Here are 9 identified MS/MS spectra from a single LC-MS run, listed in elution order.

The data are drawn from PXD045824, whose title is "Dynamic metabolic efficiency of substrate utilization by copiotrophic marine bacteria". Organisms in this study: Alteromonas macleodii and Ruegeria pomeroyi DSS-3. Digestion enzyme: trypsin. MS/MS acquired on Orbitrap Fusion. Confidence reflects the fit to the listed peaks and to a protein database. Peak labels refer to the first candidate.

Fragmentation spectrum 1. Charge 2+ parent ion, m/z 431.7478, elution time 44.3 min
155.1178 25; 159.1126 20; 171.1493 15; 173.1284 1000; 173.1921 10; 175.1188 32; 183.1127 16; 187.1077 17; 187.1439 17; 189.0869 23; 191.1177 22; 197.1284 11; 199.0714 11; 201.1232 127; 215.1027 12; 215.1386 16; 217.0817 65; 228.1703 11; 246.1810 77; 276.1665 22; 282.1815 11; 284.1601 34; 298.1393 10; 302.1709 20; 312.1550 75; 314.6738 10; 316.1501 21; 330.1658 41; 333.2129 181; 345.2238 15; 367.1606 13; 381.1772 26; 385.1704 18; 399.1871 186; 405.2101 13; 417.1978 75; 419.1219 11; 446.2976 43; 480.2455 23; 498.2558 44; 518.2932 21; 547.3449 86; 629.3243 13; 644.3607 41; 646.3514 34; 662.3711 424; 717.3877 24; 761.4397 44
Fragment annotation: y2 +VK = 246.1810; y3 +S = 333.2129; y4 +I = 446.2976; y5 +T = 547.3449; y6 +D = 662.3711; y7 +V = 761.4397; b2 +TV = 201.1232; b3 +D = 316.1501; b4 +T = 417.1978; y2-H2O = 228.1703; y4-NH3++ = 215.1386; y6-H2O = 644.3607; b2-H2O = 183.1127; b3-H2O = 298.1393; b4-H2O = 399.1871; a2 = 173.1284; internal SV-CO = 159.1126; internal SV = 187.1077; internal DT-CO = 189.0869; internal DT-H2O = 199.0714; internal VD = 215.1027; internal DT = 217.0817; internal TIS-H2O = 284.1601; internal TIS = 302.1709; internal DTI-H2O = 312.1550; internal DTI = 330.1658
Candidates: {"TVDTISVK": "99%"}

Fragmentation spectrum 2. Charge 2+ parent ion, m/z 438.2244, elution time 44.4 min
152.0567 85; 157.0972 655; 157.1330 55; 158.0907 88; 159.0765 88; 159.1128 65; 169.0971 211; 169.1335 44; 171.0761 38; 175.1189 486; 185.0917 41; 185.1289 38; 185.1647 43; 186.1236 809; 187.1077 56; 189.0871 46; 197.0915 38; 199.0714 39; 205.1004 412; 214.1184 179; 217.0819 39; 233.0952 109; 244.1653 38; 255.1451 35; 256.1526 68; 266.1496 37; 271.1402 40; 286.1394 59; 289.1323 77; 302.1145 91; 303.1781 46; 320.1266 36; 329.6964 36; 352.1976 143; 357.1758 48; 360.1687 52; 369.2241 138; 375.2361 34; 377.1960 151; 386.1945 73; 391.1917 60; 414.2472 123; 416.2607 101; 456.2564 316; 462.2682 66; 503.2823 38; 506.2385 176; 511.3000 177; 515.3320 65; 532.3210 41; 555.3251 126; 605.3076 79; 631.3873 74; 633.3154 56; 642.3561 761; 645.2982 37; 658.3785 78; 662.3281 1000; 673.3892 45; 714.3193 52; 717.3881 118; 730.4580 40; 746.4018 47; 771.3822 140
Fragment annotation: y1 +R = 175.1189; y3 +AM = 377.1960; y4 +E = 506.2385; y5 +V = 605.3076; y6 +G = 662.3281; b2 +NV = 214.1184; b3 +G = 271.1402; y1-NH3 = 158.0907; y2-NH3 = 289.1323; y3-NH3 = 360.1687; y6-NH3 = 645.2982; b2-NH3 = 197.0915; b4-H2O = 352.1976; a2 = 186.1236; internal GVE = 286.1394; internal GVEA = 357.1758
Candidates: {"NVGVEAMR": "99%"}

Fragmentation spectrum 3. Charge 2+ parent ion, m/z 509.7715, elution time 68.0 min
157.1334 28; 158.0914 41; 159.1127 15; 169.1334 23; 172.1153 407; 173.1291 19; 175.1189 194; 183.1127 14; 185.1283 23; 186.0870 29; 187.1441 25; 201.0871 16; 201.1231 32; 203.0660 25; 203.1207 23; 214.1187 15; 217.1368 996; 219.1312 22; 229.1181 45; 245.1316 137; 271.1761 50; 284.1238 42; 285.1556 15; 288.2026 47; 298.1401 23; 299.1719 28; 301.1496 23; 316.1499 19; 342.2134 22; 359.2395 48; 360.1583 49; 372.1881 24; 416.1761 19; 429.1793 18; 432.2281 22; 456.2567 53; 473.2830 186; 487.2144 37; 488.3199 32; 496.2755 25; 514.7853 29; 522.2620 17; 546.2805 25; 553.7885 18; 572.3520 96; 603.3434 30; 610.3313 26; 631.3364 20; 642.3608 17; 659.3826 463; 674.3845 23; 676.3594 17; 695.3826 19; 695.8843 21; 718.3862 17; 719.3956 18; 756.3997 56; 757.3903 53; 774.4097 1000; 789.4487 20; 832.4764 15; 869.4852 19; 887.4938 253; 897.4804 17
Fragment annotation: y1 +R = 175.1189; y2 +L = 288.2026; y3 +A = 359.2395; y4 +N = 473.2830; y5 +V = 572.3520; y6 +S = 659.3826; y7 +D = 774.4097; y8 +L = 887.4938; b2 +ML = 245.1316; b3 +D = 360.1583; y1-NH3 = 158.0914; y2-NH3 = 271.1761; y3-NH3 = 342.2134; y4-NH3 = 456.2567; y6-NH3 = 642.3608; y7-H2O = 756.3997; y7-NH3 = 757.3903; y8-H2O = 869.4852; b4-H2O = 429.1793; a2 = 217.1368; internal AL-CO = 157.1334; internal AL = 185.1283; internal NA = 186.0870; internal LD-CO = 201.1231; internal DS = 203.0660; internal VN = 214.1187; internal LD = 229.1181; internal VNA = 285.1556; internal LDS-H2O = 298.1401; internal NAL = 299.1719; internal SVN = 301.1496; internal LDS = 316.1499; internal SVNA = 372.1881; internal DSVN = 416.1761
Candidates: {"MLDSVNALR": "99%"}

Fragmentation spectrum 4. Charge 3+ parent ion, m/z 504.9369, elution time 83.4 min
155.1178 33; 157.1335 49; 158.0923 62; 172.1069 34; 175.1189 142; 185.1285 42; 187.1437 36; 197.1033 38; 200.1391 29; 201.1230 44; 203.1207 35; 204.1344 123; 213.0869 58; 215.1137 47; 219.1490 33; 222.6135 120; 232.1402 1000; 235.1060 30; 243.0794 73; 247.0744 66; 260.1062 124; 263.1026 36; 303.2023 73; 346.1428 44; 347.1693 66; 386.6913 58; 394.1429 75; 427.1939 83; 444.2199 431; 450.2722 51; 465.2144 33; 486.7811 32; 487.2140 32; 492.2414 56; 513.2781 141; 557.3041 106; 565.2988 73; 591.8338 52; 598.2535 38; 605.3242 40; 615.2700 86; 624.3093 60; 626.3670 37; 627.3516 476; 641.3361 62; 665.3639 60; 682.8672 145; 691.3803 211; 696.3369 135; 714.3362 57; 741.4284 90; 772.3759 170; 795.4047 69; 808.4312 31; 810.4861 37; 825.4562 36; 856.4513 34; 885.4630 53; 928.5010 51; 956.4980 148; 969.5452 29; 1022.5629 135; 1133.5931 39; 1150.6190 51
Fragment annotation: y1 +R = 175.1189; y2 +G = 232.1402; y3 +D = 347.1693; y4 +P = 444.2199; y4++ = 222.6135; y5 +L = 557.3041; y7 +IA = 741.4284; y8 +D = 856.4513; y9 +L = 969.5452; y11++ +GR = 591.8338; y12++ +A = 627.3516; y13++ +Q = 691.3803; b2 +MQ = 260.1062; b7 = 772.3759; b7++ = 386.6913; b8 +I = 885.4630; b9 +A = 956.4980; b12++ +LPD = 641.3361; y1-NH3 = 158.0923; y2-NH3 = 215.1137; y4-NH3 = 427.1939; y13-NH3++ = 682.8672; b2-NH3 = 243.0794; a9 = 928.5010; internal IA-CO = 157.1335; internal IA = 185.1285; internal PD = 213.0869
Candidates: {"MQAGRLDIALPDGR": "99%"}
Further peaks fit a co-eluting peptide: AKDGDQVVMDFVGK (3+), giving b2 = 200.1391; y2 = 204.1344; y3 = 303.2023; y4 = 450.2722; b5 = 487.2140; y5 = 565.2988; b6 = 615.2700; y6 = 696.3369; y7 = 795.4047

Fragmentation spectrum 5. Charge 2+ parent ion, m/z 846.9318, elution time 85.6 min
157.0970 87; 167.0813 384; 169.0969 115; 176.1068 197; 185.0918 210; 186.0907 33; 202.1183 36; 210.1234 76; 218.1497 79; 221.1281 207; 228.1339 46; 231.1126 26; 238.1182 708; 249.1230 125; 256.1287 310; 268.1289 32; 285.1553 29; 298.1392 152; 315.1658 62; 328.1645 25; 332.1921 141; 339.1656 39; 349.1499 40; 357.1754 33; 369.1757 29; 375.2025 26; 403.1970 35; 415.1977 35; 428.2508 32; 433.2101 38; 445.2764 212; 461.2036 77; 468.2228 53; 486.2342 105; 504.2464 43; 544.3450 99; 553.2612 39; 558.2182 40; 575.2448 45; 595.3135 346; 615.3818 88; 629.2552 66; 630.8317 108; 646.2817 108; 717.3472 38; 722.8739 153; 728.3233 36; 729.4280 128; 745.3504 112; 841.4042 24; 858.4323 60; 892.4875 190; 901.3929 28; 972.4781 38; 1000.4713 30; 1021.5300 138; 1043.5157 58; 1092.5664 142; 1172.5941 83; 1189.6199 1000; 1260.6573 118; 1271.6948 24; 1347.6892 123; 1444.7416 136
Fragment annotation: y2 +AK = 218.1497; y3 +N = 332.1921; y4 +L = 445.2764; y5 +V = 544.3450; y6 +A = 615.3818; y7 +N = 729.4280; y8 +Y = 892.4875; y9 +E = 1021.5300; y10 +A = 1092.5664; y11 +P = 1189.6199; y11++ = 595.3135; y12 +A = 1260.6573; y12++ = 630.8317; y13 +S = 1347.6892; y14 +P = 1444.7416; y14++ = 722.8739; b2 +FT = 249.1230; b4 +PS = 433.2101; b5 +A = 504.2464; y3-NH3 = 315.1658; y4-NH3 = 428.2508; y11-NH3 = 1172.5941; b2-H2O = 231.1126; b3-H2O = 328.1645; b4-H2O = 415.1977; b5-H2O = 486.2342; a2 = 221.1281; internal PS-CO = 157.0970; internal PS-H2O = 167.0813; internal AP = 169.0969; internal PS = 185.0918; internal LN = 228.1339; internal PSA-H2O = 238.1182; internal PSA = 256.1287; internal NAV = 285.1553; internal PAE = 298.1392; internal YNA = 349.1499; internal TPSA = 357.1754; internal APAE = 369.1757; internal PAEY = 461.2036; internal PSAPAE = 553.2612; internal PAEYN = 575.2448; internal PAEYNA = 646.2817
Candidates: {"FTPSAPAEYNAVLNAK": "99%"}

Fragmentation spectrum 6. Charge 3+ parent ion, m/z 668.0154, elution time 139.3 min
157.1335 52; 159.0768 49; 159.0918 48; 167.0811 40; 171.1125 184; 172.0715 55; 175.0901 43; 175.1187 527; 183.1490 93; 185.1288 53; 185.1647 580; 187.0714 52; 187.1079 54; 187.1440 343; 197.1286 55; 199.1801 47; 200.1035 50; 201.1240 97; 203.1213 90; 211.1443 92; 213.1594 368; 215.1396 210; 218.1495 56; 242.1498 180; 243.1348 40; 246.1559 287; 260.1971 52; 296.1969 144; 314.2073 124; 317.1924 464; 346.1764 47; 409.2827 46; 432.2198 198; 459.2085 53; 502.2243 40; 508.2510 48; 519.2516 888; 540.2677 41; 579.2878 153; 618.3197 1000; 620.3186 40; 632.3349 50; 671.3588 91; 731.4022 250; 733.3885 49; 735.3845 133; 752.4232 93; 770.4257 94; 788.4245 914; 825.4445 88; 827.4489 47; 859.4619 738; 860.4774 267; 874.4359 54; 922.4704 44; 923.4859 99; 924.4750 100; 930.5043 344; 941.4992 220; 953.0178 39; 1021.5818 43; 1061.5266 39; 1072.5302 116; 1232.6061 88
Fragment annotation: y1 +R = 175.1187; y2 +A = 246.1559; y3 +A = 317.1924; y4 +D = 432.2198; y5 +S = 519.2516; y6 +V = 618.3197; y7 +L = 731.4022; y8 +G = 788.4245; y9 +A = 859.4619; y10 +A = 930.5043; y13 +GNM = 1232.6061; b2 +LV = 213.1594; b3 +T = 314.2073; b6 +IED = 671.3588; b7 +V = 770.4257; b8 +G = 827.4489; b9 +N = 941.4992; b10 +M = 1072.5302; y5-NH3 = 502.2243; y12-H2O++ = 579.2878; b3-H2O = 296.1969; b4-H2O = 409.2827; b7-H2O = 752.4232; b9-H2O = 923.4859; a2 = 185.1647; internal DA-CO = 159.0768; internal GL = 171.1125; internal GN = 172.0715; internal DA = 187.0714; internal VS = 187.1079; internal TI-CO = 187.1440; internal TI-H2O = 197.1286; internal AAG = 200.1035; internal VT = 201.1240; internal TI = 215.1396; internal AGL = 242.1498; internal IE = 243.1348; internal TIED = 459.2085
Candidates: {"LVTIEDVGNMAAGLVSDAAR": "99%"}

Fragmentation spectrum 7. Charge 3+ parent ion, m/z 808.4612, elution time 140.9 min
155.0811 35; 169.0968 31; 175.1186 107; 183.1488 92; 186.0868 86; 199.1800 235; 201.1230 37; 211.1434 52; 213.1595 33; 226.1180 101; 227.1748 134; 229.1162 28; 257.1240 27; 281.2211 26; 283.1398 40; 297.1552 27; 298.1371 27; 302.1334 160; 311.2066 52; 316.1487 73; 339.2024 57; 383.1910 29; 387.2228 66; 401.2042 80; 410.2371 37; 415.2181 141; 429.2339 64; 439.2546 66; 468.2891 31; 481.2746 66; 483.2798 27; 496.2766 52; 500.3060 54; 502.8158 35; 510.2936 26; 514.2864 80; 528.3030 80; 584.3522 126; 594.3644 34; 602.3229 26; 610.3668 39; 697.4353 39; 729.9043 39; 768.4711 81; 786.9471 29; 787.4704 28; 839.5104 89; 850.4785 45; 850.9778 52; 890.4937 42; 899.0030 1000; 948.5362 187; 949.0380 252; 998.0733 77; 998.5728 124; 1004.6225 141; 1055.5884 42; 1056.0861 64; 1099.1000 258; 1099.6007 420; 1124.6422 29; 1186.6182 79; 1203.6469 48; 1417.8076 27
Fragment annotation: y1 +R = 175.1186; y9 = 1203.6469; y9++ = 602.3229; y12++ +AAL = 729.9043; y15++ +GAI = 850.4785; y16++ +P = 899.0030; y17++ +V = 948.5362; y18++ +V = 998.0733; y19++ +D = 1055.5884; y20++ +S = 1099.1000; b2 +IL = 227.1748; b4 +SD = 429.2339; b5 +V = 528.3030; y9-NH3 = 1186.6182; y16-NH3++ = 890.4937; b5-H2O = 510.2936; a2 = 199.1800; a5 = 500.3060; internal PG = 155.0811; internal LP-CO = 183.1488; internal LS = 201.1230; internal LP = 211.1434; internal PGA = 226.1180; internal LSD-H2O = 298.1371; internal SDV = 302.1334; internal LSD = 316.1487; internal PGAI = 339.2024; internal SDVV = 401.2042; internal PGAIA = 410.2371; internal LSDV = 415.2181; internal PGAIAA = 481.2746; y15++ iso1 = 850.9778; y17++ iso1 = 949.0380; y18++ iso1 = 998.5728; y19++ iso1 = 1056.0861; y20++ iso1 = 1099.6007
Candidates: {"ILSDVVPGAIAALPEELRQYIR": "90%"}
Further peaks fit a co-eluting peptide: ANPILDPLGIDQGLPALIAAHLAK (3+), giving b2 = 186.0868; b3 = 283.1398; y4 = 468.2891; y6 = 610.3668; y10 = 1004.6225; y14 = 1417.8076

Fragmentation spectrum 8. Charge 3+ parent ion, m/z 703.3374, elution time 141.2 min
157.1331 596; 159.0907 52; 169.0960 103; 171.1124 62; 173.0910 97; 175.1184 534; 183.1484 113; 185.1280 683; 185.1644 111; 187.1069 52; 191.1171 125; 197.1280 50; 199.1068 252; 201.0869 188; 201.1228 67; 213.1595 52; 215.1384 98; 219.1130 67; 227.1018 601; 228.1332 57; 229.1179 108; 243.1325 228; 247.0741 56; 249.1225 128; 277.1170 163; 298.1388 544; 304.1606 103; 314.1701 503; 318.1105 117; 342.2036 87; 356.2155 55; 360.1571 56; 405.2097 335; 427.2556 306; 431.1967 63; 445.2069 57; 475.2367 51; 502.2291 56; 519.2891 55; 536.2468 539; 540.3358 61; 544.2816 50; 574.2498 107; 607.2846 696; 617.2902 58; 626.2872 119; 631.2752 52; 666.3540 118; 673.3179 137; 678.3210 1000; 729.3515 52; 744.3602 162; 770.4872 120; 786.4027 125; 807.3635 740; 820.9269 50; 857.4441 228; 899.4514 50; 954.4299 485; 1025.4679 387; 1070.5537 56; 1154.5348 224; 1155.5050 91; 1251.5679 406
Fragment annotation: y1 +R = 175.1184; y2 +E = 304.1606; y3 +T = 405.2097; y4 +M = 536.2468; y5 +A = 607.2846; y6 +A = 678.3210; y7 +E = 807.3635; y8 +F = 954.4299; y9 +A = 1025.4679; y11 +PE = 1251.5679; y11++ = 626.2872; b2 +AL = 185.1280; b3 +E = 314.1701; b4 +L = 427.2556; b5 +L = 540.3358; b7 +DM = 786.4027; b8 +A = 857.4441; a2 = 157.1331; internal AP = 169.0960; internal EA-CO = 173.0910; internal AF-CO = 191.1171; internal PE-CO = 199.1068; internal EA = 201.0869; internal LD-CO = 201.1228; internal LE-CO = 215.1384; internal AF = 219.1130; internal PE = 227.1018; internal LD = 229.1179; internal LE = 243.1325; internal DM = 247.0741; internal FE-CO = 249.1225; internal FE = 277.1170; internal APE = 298.1388; internal DMA = 318.1105; internal LLD = 342.2036; internal LEL = 356.2155; internal LDM = 360.1571; internal LDMA = 431.1967; internal PEAF = 445.2069; internal PEAFE = 574.2498
Candidates: {"ALELLDMAPEAFEAAMTER": "99%"}

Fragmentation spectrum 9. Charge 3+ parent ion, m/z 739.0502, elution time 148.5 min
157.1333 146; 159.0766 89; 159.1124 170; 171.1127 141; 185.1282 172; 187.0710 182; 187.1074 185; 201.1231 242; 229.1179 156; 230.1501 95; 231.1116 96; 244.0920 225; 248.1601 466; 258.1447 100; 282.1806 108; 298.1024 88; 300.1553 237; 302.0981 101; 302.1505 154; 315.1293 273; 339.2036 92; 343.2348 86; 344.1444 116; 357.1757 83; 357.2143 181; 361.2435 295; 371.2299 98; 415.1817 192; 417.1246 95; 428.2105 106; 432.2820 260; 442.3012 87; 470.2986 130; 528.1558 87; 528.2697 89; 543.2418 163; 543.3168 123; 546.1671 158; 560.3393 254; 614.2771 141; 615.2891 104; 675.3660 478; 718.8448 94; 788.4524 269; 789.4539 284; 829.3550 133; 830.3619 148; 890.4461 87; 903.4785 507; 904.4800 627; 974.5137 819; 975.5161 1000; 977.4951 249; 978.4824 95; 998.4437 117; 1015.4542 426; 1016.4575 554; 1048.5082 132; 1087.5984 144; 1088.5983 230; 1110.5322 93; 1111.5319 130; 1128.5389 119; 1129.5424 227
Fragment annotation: y2 +TK = 248.1601; y3 +L = 361.2435; y4 +A = 432.2820; y5 +Q = 560.3393; y6 +D = 675.3660; y7 +L = 788.4524; y8 +D = 903.4785; y9 +A = 974.5137; y10 +I = 1087.5984; b2 +VS = 187.1074; b4 +IG = 357.2143; b5 +I = 470.2986; b10 = 1015.4542; b11 +L = 1128.5389; y2-H2O = 230.1501; y3-H2O = 343.2348; y5-NH3 = 543.3168; b3-H2O = 282.1806; b4-H2O = 339.2036; b11-H2O = 1110.5322; a2 = 159.1124; a5 = 442.3012; internal SIG = 258.1447; internal GIE = 300.1553; internal DAD = 302.0981; internal DQA = 315.1293; internal DDL = 344.1444; internal LDQ = 357.1757; internal SIGI = 371.2299; internal GIED = 415.1817; internal DADD = 417.1246; internal LDQA = 428.2105; y9 iso1 = 975.5161
Candidates: {"VSIGIEDADDLIADLDQALTK": "99%"}